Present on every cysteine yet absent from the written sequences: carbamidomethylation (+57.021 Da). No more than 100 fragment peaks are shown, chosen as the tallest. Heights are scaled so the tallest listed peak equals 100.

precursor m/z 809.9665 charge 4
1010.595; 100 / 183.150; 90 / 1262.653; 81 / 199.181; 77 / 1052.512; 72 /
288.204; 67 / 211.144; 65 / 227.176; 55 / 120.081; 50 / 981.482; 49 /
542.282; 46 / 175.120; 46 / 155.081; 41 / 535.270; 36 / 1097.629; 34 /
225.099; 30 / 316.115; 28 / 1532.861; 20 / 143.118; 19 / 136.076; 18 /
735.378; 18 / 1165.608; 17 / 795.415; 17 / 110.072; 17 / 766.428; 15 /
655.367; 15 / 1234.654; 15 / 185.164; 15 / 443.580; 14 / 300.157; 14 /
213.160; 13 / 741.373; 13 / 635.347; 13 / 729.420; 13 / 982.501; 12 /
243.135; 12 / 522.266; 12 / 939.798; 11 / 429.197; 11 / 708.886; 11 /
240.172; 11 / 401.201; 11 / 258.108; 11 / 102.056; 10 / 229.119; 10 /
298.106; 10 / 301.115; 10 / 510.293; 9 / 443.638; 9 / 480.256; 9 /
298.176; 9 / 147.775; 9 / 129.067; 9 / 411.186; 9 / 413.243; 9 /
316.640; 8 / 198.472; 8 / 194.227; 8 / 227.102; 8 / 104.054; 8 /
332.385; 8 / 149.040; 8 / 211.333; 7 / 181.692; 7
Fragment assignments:
y1: 175.120
y2: 288.204
y6: 729.420
y9: 1010.595
y10: 1097.629
y14++: 766.428
b2: 227.176
b4: 413.243
b7: 741.373
a2: 199.181
ADA internal: 258.108
PLS internal: 298.176
LAD internal: 300.157
DNA internal: 301.115
PLSHS internal: 522.266
E immonium: 102.056
H immonium: 110.072
ID: LLADAEQILLDNAVILPLSHSPAINVIDLR
P(correct): 90%
Mods: none; Formula: C146H246N38O44; Calculated monoisotopic mass: 3235.8180 Da; Backbone bonds with an ion: 9 of 29; Source protein: ABC transporter, substrate-binding protein, family 5 (FUT82_03570, A0A0B7GVL9); Residues the ladder does not order: A3-D4, A5-Q7, I8-L16, P17-H20, P22-I24, N25-D28
Probably mixed in: EADILIIEPGIPLAGEFISCLR/3 at m/z 809.44, with b3 316.115, b4 429.197, b5 542.282, b6 655.367, y6 795.415, y8 981.482, y9 1052.512, y10 1165.608, y11 1262.653

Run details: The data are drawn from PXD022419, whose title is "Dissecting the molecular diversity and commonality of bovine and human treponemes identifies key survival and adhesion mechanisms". The sample: material: cell pellet. Cleavage enzyme: trypsin. The spectra were recorded on Q Exactive.